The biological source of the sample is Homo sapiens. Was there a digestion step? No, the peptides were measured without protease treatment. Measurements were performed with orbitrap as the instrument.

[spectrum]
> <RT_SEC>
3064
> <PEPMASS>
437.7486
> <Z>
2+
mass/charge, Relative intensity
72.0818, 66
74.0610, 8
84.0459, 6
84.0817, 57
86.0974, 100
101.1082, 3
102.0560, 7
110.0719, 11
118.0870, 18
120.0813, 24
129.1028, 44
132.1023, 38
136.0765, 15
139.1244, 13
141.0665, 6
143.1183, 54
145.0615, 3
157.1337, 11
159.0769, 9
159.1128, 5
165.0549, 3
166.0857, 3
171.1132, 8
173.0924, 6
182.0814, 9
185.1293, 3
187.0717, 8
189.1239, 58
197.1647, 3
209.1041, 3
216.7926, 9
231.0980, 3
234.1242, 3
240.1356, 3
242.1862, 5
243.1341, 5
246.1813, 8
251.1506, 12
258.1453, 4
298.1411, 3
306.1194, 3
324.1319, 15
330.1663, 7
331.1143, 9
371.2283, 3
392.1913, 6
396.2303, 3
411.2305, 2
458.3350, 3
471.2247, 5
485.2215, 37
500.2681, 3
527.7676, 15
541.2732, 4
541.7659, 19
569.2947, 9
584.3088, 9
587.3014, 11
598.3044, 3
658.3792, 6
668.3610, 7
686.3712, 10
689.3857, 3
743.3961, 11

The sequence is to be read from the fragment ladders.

Precursor m/z 437.7486 at 2+ works out to 873.483 Da neutral mass.

Series: b; read from: N-terminus; start: a proton (1.007):
b2 258.1453: +257.1380 = a gap, perhaps E + K, or R + T
b3 371.2283: +113.0830 = L/I
b4 500.2681: +129.0398 = E
b5 587.3014: +87.0333 = S
b6 686.3712: +99.0698 = V
b7 743.3961: +57.0249 = G
Last b -> MH+ - H2O (whole peptide): 113.08 = L/I

That gives [gap 257.1380]LESVGL; these steps do not settle the rest. L = Leu or Ile.

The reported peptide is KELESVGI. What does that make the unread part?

KE weighs 257.138, for the gap of 257.1380.
The peptide's calculated mass is 873.481 Da.

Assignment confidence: 99%
Assignments:
ion	m/z
V immonium	72.0818
E-H2O immonium	84.0459
K-NH3 immonium	84.0817
L/I immonium	86.0974
a1	101.1082
E immonium	102.0560
y1	132.1023
y2-H2O	171.1132
y2	189.1239
b2-H2O	240.1356
b2	258.1453
int. LES	330.1663
b3	371.2283
b4	500.2681
b5-H2O	569.2947
b5	587.3014
a6	658.3792
b6-H2O	668.3610
b6	686.3712
b7	743.3961